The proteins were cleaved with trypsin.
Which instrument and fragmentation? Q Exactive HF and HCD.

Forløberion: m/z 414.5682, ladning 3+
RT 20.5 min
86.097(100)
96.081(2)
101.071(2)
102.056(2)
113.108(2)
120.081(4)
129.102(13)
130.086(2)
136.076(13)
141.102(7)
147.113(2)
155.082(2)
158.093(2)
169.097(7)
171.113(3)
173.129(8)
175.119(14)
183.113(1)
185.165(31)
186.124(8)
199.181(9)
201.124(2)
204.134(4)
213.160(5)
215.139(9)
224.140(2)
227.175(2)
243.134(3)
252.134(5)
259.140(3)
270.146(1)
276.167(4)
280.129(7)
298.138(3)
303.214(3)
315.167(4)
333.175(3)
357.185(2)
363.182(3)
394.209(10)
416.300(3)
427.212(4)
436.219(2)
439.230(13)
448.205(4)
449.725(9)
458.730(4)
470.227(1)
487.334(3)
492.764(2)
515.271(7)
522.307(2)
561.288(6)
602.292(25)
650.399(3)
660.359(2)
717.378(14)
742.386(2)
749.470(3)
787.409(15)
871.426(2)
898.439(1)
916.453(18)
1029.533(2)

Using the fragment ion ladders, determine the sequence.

Precursor record: m/z 414.5682 | charge 3+ | neutral mass 1240.683 Da.

y ladder (C-terminus first), start = water + proton (19.018):
y1 175.119: +156.101 = R
y2 276.167: +101.048 = T
y3 439.230: +163.063 = Y
y4 602.292: +163.062 = Y
y5 787.409: +185.117 = K(+57.02)
y6 916.453: +129.044 = E
y7 1029.533: +113.080 = L/I
The whole peptide (MH+) lies 212.16 above the last y ion, matching possibly L/I + V

Combined: [212.16 Da]LEK[+57.0215]YYTR. These steps give only the mass of each gap. L = Leu or Ile.

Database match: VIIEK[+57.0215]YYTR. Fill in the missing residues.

- VI: calculated 212.152, observed 212.16
Peptide mass: 1240.682 Da (calculated).

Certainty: 90%
Ion assignments: 86.10 (L/I immonium), 102.06 (E immonium), 136.08 (Y immonium), 158.09 (y1-NH3), 175.12 (y1), 185.17 (a2), 199.18 (int(II-CO)), 213.16 (b2), 215.14 (int(IE-CO)), 227.18 (int(II)), 243.13 (int(IE)), 259.14 (y2-NH3), 276.17 (y2), 315.17 (int(EK[+57.0215])), 394.21 (y5++), 439.23 (y3), 449.73 (y6-H2O++), 458.73 (y6++), 515.27 (y7++), 602.29 (y4), 787.41 (y5), 898.44 (y6-H2O), 916.45 (y6), 1029.53 (y7)